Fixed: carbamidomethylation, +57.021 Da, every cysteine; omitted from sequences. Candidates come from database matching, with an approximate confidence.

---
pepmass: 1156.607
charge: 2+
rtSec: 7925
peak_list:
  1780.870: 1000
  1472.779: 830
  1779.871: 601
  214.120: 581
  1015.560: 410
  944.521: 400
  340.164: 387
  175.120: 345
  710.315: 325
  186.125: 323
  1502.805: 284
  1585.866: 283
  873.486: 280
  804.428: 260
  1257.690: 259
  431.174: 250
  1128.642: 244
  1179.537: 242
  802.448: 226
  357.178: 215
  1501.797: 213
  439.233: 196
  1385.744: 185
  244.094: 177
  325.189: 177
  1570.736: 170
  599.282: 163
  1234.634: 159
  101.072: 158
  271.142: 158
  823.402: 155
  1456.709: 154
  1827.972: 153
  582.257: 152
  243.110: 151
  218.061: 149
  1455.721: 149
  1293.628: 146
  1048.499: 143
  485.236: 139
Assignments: b17-NH3 iso1 (1780.870); y14 (1472.779); b17-NH3 (1779.871); y10 (1015.560); y9 (944.521); y1 (175.120); b6-NH3 (710.315); y15 (1585.866); y8 (873.486); y12 (1257.690); y11 (1128.642); y7 (802.448); b3 (357.178); y13 (1385.744); b2 (244.094); b5 (599.282); a1 (101.072); b7-NH3 (823.402); y17 (1827.972); b5-NH3 (582.257); internal QN (243.110); b4 (485.236)
Top candidate: QDLQNQISQELAAANATELVR
Chance of being right: 99%
Modifications: none; Elemental formula: C96H162N30O36; Share of listed intensity explained: 62%; Cleavages seen: 14 of 20; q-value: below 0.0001; Protein: Mitochondrial import inner membrane translocase subunit TIM13 (TIM13, Q5AF54); Taxon: Candida albicans; Precursor neutral mass: 2311.199 Da
Likely co-fragmented peptide: NVGCVPINYLMEDAATAEVSR [z=2] - b2 (214.120); b3 (271.142); b4 (431.174); y8 (804.428); y10 (1048.499); y11 (1179.537)

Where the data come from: The sample was obtained from Candida albicans. Sample conditions: material: isolated mitochondria; extract: FASP trypsin digest. Digestion: trypsin. Instrument: LTQ Orbitrap Elite, HCD.